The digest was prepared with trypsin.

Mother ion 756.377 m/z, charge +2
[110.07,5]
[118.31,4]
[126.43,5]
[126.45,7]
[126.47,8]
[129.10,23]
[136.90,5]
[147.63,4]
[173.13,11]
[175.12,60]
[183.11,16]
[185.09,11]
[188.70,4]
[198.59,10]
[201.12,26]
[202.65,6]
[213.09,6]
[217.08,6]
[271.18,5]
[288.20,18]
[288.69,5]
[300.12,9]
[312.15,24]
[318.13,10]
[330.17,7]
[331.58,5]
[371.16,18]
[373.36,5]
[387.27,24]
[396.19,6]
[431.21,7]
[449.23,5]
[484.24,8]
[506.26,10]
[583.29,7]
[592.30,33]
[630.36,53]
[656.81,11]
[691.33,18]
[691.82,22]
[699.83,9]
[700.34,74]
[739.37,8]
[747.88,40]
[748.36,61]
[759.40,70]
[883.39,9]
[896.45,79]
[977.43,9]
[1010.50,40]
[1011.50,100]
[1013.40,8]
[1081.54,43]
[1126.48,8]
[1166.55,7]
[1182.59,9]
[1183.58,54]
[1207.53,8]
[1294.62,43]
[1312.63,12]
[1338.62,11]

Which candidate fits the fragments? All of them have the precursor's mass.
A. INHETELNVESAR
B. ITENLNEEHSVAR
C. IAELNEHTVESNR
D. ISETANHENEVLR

D (ISETANHENEVLR). Matching the b and y ions to the spectrum gives 2 for A, 2 for B, 2 for C and 13 for D.

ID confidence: high, 99%
Identified fragments:
896.45 y7
759.40 y6
175.12 y1
630.36 y5
1081.54 y9
1294.62 y11-NH3
747.88 p-NH3 2+
1010.50 y8
201.12 b2
387.27 y3
312.15 b3-H2O
288.20 y2
183.11 b2-H2O
173.13 a2
318.13 int(SET)
300.12 int(SET-H2O)
699.83 y12 2+
1182.59 y10
484.24 b5-H2O
1207.53 b11-NH3
583.29 y10-NH3 2+
431.21 b4
330.17 b3
217.08 int(SE)
271.18 y2-NH3
110.07 H immonium